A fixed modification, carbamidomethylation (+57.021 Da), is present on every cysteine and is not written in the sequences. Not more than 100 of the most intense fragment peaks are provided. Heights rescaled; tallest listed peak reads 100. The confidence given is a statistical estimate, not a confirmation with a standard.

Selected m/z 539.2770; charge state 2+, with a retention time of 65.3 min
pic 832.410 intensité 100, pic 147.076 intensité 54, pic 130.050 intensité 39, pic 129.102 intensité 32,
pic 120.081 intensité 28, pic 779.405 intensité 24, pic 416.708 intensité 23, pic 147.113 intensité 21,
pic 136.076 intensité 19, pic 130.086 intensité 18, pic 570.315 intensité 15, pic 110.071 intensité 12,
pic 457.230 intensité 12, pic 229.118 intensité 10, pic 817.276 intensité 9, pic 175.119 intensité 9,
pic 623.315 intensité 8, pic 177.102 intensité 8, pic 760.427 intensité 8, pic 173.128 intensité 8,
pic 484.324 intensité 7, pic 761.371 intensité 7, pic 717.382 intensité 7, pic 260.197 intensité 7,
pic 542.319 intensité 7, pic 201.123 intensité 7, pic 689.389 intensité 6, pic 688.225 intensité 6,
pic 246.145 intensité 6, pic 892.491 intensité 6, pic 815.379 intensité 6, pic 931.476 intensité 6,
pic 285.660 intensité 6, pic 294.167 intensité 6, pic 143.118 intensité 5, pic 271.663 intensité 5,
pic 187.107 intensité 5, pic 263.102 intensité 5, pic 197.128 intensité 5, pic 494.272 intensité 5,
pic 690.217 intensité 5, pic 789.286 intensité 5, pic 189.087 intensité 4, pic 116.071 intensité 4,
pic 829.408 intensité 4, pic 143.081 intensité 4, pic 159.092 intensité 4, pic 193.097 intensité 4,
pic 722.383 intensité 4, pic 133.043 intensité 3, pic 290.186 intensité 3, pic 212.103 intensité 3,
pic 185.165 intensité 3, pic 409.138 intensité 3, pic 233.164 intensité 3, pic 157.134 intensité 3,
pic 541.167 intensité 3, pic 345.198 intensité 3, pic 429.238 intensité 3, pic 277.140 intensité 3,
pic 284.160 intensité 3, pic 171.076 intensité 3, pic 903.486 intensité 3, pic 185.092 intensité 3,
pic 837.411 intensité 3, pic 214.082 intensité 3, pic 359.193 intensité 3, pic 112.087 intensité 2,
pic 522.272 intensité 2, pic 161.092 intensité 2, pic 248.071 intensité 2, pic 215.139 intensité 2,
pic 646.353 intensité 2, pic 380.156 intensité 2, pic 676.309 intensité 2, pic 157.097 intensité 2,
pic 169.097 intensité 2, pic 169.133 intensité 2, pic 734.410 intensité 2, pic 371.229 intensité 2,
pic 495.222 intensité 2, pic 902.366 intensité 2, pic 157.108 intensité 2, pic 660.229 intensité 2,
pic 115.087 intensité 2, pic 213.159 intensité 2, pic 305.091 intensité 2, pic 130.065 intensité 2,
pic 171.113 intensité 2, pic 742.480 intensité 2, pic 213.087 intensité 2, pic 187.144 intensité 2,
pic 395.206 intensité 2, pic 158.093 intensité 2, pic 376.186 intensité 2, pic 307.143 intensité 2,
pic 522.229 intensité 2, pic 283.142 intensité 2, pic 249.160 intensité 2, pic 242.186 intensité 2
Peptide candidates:
1) RHYLFDVQ: near certain
Mods: none
Monoisotopic mass: 1076.5403 Da
Intensity explained: 52%
Bond coverage: 6 of 7
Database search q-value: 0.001
Measured neutral mass: 1076.539 Da
Termini: one end was not made by the enzyme
Order not fixed by the main ion series: R1-H2
Matched peaks:
| m/z | ion |
|---|---|
| 110.071 | immonium H |
| 112.087 | immonium R-NH3 |
| 120.081 | immonium F |
| 130.050 | y1-NH3 |
| 136.076 | immonium Y |
| 147.076 | y1 |
| 229.118 | y2-NH3 |
| 246.145 | y2 |
| 263.102 | FD internal |
| 277.140 | b2-NH3 |
| 285.660 | b4²⁺ |
| 294.167 | b2 |
| 359.193 | b5²⁺ |
| 376.186 | LFD internal |
| 416.708 | b6²⁺ |
| 429.238 | a3 |
| 457.230 | b3 |
| 542.319 | a4 |
| 570.315 | b4 |
| 689.389 | a5 |
| 717.382 | b5 |
| 815.379 | b6-NH3 |
| 832.410 | b6 |
| 903.486 | a7 |
| 931.476 | b7 |

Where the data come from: The sample was taken from Bos taurus. Sample conditions: material: rod outer segment membranes. Proteins were subjected to digestion with trypsin. Precursors were fragmented using HCD; instrument: Orbitrap Exploris 480.